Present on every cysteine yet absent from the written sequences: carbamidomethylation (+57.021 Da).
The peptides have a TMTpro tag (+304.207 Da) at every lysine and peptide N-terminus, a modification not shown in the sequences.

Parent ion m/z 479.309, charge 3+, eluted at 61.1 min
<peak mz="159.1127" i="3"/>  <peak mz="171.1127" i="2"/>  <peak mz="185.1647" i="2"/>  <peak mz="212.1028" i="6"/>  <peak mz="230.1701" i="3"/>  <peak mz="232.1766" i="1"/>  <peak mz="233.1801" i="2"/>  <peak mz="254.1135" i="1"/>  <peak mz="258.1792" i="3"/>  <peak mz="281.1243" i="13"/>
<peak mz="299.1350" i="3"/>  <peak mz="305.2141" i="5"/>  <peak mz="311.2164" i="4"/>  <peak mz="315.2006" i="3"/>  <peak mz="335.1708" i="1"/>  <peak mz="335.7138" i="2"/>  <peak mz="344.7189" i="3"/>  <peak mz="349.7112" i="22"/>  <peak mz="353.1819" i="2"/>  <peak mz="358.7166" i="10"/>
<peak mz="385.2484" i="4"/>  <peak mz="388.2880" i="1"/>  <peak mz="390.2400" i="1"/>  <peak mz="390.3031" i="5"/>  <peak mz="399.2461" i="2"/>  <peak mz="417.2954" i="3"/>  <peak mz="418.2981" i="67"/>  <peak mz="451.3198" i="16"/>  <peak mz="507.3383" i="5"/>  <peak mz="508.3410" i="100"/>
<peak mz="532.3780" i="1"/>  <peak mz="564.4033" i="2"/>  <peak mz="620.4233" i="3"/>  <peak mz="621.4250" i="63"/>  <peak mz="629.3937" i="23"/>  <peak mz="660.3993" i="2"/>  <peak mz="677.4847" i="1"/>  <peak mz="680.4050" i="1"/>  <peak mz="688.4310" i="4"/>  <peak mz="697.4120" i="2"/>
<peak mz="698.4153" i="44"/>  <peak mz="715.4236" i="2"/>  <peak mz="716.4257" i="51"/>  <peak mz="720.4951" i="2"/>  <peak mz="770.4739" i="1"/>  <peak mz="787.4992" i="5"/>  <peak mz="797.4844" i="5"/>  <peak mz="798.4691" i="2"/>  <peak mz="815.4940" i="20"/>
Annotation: 451.3198 = y1 +K, 508.3410 = y2 +G, 621.4250 = y3 +L, 311.2164 = y3 2+, 720.4951 = y4 +V, 418.2981 = b1 +L, 629.3937 = b3 +PN, 716.4257 = b4 +S, 815.4940 = b5 +V, 698.4153 = b4-H2O, 797.4844 = b5-H2O, 798.4691 = b5-NH3, 390.3031 = a1, 688.4310 = a4, 787.4992 = a5, 171.1127 = internal-LG, 212.1028 = internal-PN, 281.1243 = internal-PNS-H2O, 299.1350 = internal-PNS, 305.2141 = intact tag
Peptide: LPNSVLGK (near certain)
PTMs: only the fixed ones | Molecular formula: C53[13C]14H116N12[15N]4O17 | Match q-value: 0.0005 | Measured neutral mass: 1434.905 Da | Residues whose order the peaks leave open: P2-N3

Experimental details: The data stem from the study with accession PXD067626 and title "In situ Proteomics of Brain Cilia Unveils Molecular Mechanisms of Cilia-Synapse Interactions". This one is from Mus musculus. Experimental condition: extract: streptavidin-enriched biotinylated proteins; fraction: fraction 10. Protein cleavage by trypsin. Fragmentation used: HCD.